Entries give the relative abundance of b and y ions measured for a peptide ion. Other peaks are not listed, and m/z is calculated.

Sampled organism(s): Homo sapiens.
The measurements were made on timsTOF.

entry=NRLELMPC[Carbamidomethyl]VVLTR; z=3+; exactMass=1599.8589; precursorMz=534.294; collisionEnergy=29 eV
x = 271.1513 int = 38 id = b2
x = 389.2507 int = 57 id = y3
x = 488.3191 int = 73 id = y4
x = 513.2780 int = 100 id = b4
x = 587.3875 int = 100 id = y5
x = 626.3621 int = 83 id = b5
x = 747.4182 int = 47 id = y6
x = 757.4025 int = 77 id = b6
x = 844.4709 int = 88 id = y7

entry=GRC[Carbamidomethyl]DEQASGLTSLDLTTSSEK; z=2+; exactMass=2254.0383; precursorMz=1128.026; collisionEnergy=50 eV
x = 363.1874 int = 44 id = y3
x = 489.1874 int = 100 id = b4
x = 652.3148 int = 73 id = y6
x = 765.3989 int = 59 id = y7
x = 880.4258 int = 92 id = y8
x = 1074.4633 int = 98 id = b10

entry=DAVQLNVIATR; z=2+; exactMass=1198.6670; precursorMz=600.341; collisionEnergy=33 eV
x = 286.1397 int = 31 id = b3
x = 347.2037 int = 55 id = y3
x = 414.1983 int = 58 id = b4
x = 460.2878 int = 80 id = y4
x = 527.2824 int = 60 id = b5
x = 559.3562 int = 68 id = y5
x = 641.3253 int = 62 id = b6
x = 673.3992 int = 78 id = y6
x = 786.4832 int = 86 id = y7
x = 914.5418 int = 100 id = y8
x = 1013.6102 int = 52 id = y9
x = 1025.5626 int = 53 id = b10

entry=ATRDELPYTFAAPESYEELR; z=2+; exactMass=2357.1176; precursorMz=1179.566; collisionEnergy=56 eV
x = 288.2030 int = 100 id = y2
x = 417.2456 int = 76 id = y3
x = 686.3468 int = 44 id = b6
x = 796.3835 int = 43 id = y6
x = 1022.4789 int = 34 id = y8